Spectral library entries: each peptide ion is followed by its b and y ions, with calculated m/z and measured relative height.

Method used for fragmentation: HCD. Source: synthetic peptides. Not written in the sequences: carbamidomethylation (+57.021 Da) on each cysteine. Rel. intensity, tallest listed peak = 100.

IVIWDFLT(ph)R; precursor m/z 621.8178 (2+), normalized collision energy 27
{175.119, 10} (y1)
{213.160, 100} (b2)
{326.244, 19} (b3)
{459.199, 5} (y6^2)
{515.742, 17} (y7^2)
{616.285, 12} (y4)
{731.312, 47} (y5)
{917.392, 86} (y6)
{1030.476, 84} (y7)
{1129.544, 12} (y8)

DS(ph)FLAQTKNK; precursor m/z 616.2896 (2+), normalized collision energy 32
{147.113, 17} (y1)
{261.156, 23} (y2)
{283.033, 6} (b2)
{389.251, 8} (y3)
{401.743, 9} (y7^2)
{430.101, 7} (b3)
{475.277, 7} (y8^2)
{490.298, 29} (y4)
{618.357, 26} (y5)
{689.394, 100} (y6)
{802.478, 52} (y7)
{949.547, 6} (y8)

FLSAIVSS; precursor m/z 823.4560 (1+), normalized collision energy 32
{193.082, 10} (y2)
{261.160, 57} (b2)
{292.150, 8} (y3)
{348.192, 43} (b3)
{419.229, 100} (b4)
{532.313, 46} (b5)
{631.381, 7} (b6)

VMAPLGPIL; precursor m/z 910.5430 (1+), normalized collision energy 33
{231.116, 24} (b2)
{245.186, 9} (y2)
{302.153, 19} (b3)
{342.239, 56} (y3)
{399.206, 11} (b4)
{399.260, 48} (y4)
{512.290, 2} (b5)
{569.312, 13} (b6)
{609.397, 100} (y6)
{666.364, 3} (b7)
{680.434, 28} (y7)
{779.448, 3} (b8)